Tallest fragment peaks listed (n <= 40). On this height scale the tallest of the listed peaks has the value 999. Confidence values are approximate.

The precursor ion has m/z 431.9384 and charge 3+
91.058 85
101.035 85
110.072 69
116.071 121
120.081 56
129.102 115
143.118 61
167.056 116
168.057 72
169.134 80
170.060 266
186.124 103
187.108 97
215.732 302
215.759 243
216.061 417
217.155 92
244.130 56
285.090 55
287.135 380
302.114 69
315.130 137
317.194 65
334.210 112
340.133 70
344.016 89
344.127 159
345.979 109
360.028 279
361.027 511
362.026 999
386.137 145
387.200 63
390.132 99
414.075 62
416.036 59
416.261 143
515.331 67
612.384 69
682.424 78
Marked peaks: {"317.194": "y3 +AAR", "416.261": "y4 +V", "515.331": "y5 +V", "612.384": "y6 +P", "682.424": "b8", "143.118": "a2"}
Proposed peptides:
1. VAAKAVAAPVVAAR	0.90
Formula: C58H104N18O15
Theoretical neutral mass: 1292.7929 Da
Intensity explained: 8%
Backbone bonds with an ion: 4 of 13
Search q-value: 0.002
Protein's organism: Hermetia illucens

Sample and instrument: Organism: Hermetia illucens. Conditions of this sample: material: whole larvae; time: fifth-instar larvae, 24 h after challenge; treatment: untreated control; extract: 8 M urea lysate, ultrafiltration filtrate (peptides). The experiment did not involve protease digestion of the sample. MS/MS on Q Exactive HF-X, fragmentation by HCD.